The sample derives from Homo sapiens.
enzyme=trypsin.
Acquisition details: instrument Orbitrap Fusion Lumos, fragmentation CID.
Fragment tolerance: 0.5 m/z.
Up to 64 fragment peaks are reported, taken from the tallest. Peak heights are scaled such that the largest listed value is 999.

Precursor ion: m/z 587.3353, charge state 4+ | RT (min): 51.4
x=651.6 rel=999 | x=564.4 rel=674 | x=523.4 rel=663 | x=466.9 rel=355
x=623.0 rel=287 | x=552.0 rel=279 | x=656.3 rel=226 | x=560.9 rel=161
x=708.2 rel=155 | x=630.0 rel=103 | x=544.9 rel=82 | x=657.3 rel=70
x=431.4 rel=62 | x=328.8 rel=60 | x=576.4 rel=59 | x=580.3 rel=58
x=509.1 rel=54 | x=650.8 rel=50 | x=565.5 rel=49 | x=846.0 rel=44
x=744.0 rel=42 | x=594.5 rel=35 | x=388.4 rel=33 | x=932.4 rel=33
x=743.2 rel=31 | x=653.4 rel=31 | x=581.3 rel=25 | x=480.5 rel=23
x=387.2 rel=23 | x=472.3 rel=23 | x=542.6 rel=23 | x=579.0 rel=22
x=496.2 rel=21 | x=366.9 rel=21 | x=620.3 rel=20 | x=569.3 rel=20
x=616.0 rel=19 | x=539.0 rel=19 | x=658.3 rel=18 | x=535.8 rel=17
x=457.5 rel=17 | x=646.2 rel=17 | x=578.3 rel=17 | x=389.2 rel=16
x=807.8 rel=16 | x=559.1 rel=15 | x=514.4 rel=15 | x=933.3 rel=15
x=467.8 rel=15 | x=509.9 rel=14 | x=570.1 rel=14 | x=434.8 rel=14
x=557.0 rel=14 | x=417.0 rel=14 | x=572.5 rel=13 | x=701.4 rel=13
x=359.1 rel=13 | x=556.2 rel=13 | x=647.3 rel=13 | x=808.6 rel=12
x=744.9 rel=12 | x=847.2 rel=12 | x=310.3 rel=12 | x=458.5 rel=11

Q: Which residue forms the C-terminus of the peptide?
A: R = arginine.

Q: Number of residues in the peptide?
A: 20 amino acid residues.

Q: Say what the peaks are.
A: {"328.8": "y6++", "366.9": "b7++", "431.4": "b8++", "466.9": "b9++", "523.4": "b10++", "544.9": "y7++", "552.0": "b11++", "564.4": "b14+++", "580.3": "b12++", "594.5": "y8++", "623.0": "y9++", "630.0": "b13++", "651.6": "y10++", "656.3": "y6", "657.3": "y6 isotope", "708.2": "y11++", "846.0": "b14++", "932.4": "b9", "933.3": "b9 isotope"}

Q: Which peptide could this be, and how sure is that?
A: HSHAGELEALGGVK(+304.21)PAVLTR (99%)

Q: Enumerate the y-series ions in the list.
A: y6, y7, y8, y9, y10 and y11.